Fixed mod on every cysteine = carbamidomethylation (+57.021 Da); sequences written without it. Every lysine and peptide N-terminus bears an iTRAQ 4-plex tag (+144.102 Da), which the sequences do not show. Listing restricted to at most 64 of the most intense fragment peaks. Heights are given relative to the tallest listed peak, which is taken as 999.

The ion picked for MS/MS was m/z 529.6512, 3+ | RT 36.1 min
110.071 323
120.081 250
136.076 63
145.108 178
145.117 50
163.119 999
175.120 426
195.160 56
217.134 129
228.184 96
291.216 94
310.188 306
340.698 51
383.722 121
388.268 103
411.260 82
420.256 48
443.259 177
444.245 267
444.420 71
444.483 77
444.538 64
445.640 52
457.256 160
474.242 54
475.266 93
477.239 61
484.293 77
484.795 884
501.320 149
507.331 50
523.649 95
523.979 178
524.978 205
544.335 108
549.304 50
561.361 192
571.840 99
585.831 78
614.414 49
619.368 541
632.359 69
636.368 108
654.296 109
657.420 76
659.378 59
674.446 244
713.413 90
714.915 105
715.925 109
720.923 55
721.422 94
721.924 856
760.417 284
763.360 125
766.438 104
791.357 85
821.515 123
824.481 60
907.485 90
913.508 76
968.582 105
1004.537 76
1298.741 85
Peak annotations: immonium F at 120.081; y1 at 175.120; b3^2 at 310.188; b4^2 at 383.722; y5^2 at 411.260; b5^2 at 457.256; y6^2 at 484.795; p-H2O^3 at 523.649; p-NH3^3 at 523.979; y3-NH3 at 544.335; y3 at 561.361; y8^2 at 585.831; b3 at 619.368; y4-NH3 at 657.420; y4 at 674.446; b4 at 766.438; y5 at 821.515; b5 at 913.508; y6 at 968.582
First choice: KSDFFINKR (confidence 0.99)
Molecular formula: C65[13C]9H119N18[15N]3O17
Calculated mass: 1585.9306 Da
Error: +0.7 ppm
Share of listed intensity explained: 40%
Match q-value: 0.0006
Protein's organism: Homo sapiens

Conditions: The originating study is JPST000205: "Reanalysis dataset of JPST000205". Source organism: Homo sapiens. Conditions of this sample: strain: HCT116; material: cells; health: colorectal cancer; itraq mix: metastatic clone (116, 117) vs non-metastatic parent clone (114, 115). For digestion, trypsin was used. Note that the instrument was LTQ Orbitrap Velos.